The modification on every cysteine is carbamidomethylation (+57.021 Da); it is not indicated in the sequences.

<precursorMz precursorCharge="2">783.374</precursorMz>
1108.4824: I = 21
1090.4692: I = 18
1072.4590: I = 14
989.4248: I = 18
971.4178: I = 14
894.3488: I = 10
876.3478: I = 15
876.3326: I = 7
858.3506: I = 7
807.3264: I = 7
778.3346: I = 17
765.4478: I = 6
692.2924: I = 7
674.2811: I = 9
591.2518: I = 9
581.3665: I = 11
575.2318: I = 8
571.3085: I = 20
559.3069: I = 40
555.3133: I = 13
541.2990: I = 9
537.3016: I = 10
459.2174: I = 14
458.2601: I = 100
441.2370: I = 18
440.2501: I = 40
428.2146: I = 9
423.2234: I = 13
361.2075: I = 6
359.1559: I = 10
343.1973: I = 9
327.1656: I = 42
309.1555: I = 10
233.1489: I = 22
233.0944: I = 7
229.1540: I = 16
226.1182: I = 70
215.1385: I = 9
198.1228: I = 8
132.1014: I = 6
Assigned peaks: y4 = 458.2601 | int(PQ) = 226.1182 | int(TPQ) = 327.1656 | y5 = 559.3069 | y4-H2O = 440.2501 | y2 = 233.1489 | b10 = 1108.4824 | y4-NH3 = 441.2370 | b10-H2O = 1090.4692 | b9-H2O = 989.4248 | b8-H2O = 876.3478 | b8 = 894.3488 | int(TQE) = 359.1559 | int(TPQ-H2O) = 309.1555 | b6-H2O = 674.2811 | y2-H2O = 215.1385 | y3-H2O = 343.1973 | int(TPQT) = 428.2146 | y5-H2O = 541.2990 | int(PQ-CO) = 198.1228 | b7 = 807.3264 | b2 = 233.0944 | b6 = 692.2924 | y3 = 361.2075 | y1 = 132.1014
Candidate: MTTQETDSITPQTL [confident]
Modified residues: none
Molecular formula: C64H108N16O27S
Theoretical neutral mass: 1564.7291 Da
Explained intensity: 74%
Bonds covered: 9 of 13
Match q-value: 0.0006
From protein: DNA-directed RNA polymerase subunit beta (rpoB, A0A0V8RY46)
Position in protein: 385-398
Protein's organism: Schaalia odontolytica
Measured neutral mass: 1564.733 Da
Cleavage: one end was not made by the enzyme

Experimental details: This one is from Schaalia odontolytica. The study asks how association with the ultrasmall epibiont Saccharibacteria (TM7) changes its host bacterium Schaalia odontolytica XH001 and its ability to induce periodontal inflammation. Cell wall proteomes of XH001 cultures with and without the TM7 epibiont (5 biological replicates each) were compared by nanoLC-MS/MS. Proteolysis was carried out with trypsin. Acquisition was done on Orbitrap Fusion.